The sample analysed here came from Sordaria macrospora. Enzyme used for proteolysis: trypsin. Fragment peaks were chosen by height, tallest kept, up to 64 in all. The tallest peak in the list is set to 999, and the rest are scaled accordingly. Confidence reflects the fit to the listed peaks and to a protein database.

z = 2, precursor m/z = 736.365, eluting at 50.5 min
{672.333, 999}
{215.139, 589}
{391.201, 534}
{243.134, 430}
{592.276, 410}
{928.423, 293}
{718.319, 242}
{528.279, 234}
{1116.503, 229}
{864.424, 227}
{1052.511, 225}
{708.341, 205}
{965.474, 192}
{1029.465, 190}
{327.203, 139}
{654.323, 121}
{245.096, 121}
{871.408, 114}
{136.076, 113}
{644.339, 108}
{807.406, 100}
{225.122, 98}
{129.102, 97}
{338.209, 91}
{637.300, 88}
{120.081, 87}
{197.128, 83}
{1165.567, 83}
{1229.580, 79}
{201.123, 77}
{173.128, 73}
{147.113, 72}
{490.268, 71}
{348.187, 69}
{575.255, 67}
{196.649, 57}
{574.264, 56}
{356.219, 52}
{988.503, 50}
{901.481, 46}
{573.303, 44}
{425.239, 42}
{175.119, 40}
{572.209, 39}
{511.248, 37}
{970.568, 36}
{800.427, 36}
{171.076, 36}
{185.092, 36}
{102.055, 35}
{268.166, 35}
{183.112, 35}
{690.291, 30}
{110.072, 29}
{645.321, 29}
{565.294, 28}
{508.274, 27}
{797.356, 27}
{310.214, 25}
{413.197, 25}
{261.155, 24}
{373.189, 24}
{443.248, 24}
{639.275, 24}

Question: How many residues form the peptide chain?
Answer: The peptide is 13 residues long.

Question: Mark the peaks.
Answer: [(147.11, "y1 +K"), (391.20, "y3 +PM(ox)"), (490.27, "y4 +V"), (637.30, "y5 +M(ox)"), (708.34, "y6 +A"), (871.41, "y7 +Y"), (928.42, "y8 +G"), (1029.47, "y9 +T"), (1116.50, "y10 +S"), (1229.58, "y11 +L"), (243.13, "b2 +EI"), (356.22, "b3 +L"), (443.25, "b4 +S"), (129.10, "y1-18"), (327.20, "y3-64"), (373.19, "y3-18"), (573.30, "y5-64"), (644.34, "y6-64"), (807.41, "y7-64"), (864.42, "y8-64"), (965.47, "y9-64"), (1052.51, "y10-64"), (225.12, "b2-18"), (338.21, "b3-18"), (425.24, "b4-18"), (102.06, "a1"), (215.14, "a2"), (173.13, "LS-28 internal"), (183.11, "LS-18 internal"), (197.13, "VP internal"), (201.12, "LS internal"), (245.10, "PM(ox) internal"), (136.08, "immonium Y")]

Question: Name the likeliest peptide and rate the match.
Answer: EILSTGYAM(ox)VPM(ox)K - 99%

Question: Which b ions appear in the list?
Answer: b2, b3 and b4.

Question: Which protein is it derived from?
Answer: Probable endonuclease LCL3 (SMACR_05033, A0A8S9A2R0), residues 829 to 841.

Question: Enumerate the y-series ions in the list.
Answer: y1, y3, y4, y5, y6, y7, y8, y9, y10 and y11.